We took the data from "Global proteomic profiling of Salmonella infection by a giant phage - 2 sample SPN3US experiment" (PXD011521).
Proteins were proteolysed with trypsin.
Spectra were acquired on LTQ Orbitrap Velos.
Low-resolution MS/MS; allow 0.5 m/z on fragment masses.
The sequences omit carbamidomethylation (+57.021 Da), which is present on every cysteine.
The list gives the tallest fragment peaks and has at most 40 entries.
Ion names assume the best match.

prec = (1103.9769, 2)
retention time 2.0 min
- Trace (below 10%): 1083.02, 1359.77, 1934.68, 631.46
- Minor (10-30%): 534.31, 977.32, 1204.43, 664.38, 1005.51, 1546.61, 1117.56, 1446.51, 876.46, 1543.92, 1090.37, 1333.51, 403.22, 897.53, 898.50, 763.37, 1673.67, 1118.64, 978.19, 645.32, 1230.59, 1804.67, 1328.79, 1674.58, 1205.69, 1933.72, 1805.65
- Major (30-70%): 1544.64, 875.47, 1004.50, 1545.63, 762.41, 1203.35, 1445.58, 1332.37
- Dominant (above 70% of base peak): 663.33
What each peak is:
mz,ion
762.41,y7
1230.59,y13
977.32,b9
1445.58,b15
1544.64,y16-NH3
763.37,y7+i
978.19,b9+i
1446.51,b15+i
1545.63,y16-NH3+i
Sequence: HPEQPGNCGDAGGAPDGTSARR
Estimated confidence: low
Close rivals: -
Precursor neutral mass: 2205.939 Da